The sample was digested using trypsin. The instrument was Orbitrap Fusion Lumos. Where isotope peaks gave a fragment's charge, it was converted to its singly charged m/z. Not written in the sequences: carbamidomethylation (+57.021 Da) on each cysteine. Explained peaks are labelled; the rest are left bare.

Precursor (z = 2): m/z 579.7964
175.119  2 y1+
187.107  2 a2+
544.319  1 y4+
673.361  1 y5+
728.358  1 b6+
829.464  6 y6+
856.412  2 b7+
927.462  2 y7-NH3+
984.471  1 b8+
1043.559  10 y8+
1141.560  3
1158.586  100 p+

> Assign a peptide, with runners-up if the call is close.
  DVDREIQQR (prob. 99%)

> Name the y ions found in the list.
y1, y4, y5, y6 and y8.

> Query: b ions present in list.
b6, b7 and b8.

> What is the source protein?
RE24907p (Saf-B, Q8IGV1), residues 551 to 559.